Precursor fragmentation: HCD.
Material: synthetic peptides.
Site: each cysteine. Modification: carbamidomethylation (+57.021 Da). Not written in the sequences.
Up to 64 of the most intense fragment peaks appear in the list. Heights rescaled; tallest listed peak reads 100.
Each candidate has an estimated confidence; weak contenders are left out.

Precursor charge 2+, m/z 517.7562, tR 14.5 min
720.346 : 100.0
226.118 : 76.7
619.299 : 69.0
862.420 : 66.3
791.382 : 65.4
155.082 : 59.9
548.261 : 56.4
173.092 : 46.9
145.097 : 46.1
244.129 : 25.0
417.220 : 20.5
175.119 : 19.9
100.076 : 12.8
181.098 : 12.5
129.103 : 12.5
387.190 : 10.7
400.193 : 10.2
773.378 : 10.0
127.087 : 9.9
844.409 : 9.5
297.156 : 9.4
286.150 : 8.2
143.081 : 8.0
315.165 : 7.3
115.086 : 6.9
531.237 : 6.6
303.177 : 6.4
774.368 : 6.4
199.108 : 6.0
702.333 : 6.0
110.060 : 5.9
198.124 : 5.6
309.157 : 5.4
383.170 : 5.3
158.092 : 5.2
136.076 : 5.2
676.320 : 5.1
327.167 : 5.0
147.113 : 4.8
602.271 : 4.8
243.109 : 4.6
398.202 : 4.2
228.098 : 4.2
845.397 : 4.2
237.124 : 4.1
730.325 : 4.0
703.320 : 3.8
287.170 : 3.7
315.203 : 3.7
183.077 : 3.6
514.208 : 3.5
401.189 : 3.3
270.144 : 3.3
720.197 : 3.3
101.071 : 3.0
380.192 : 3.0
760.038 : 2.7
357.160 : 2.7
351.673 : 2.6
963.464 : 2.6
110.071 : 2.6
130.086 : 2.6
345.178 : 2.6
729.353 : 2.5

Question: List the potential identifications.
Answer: ATAATAMNQR - 0.99

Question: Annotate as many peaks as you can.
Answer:
720.346 y6
226.118 b3-H2O
619.299 y5
862.420 y8
791.382 y7
155.082 b2-H2O
548.261 y4
173.092 b2
145.097 a2
244.129 b3
417.220 y3
175.119 y1
387.190 y7-H2O^2
400.193 y3-NH3
773.378 y7-H2O
844.409 y8-H2O
297.156 b4-H2O
286.150 y2-NH3
143.081 internal-AA
315.165 b4
115.086 internal-AA-CO
531.237 y4-NH3
303.177 y2
702.333 y6-H2O
158.092 y1-NH3
602.271 y5-NH3
243.109 internal-NQ
398.202 b5-H2O
845.397 y8-NH3
703.320 y6-NH3
287.170 a4
101.071 imm. Q
351.673 y6-H2O^2
963.464 y9
345.178 internal-TAAT

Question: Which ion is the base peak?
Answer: The peak at m/z 720.346 is assigned to y6, which represents the last 6 residues (TAMNQR), charge 1+.

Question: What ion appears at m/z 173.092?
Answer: The signal at m/z 173.092 corresponds to b2, namely the first 2 residues (AT), charge 1+.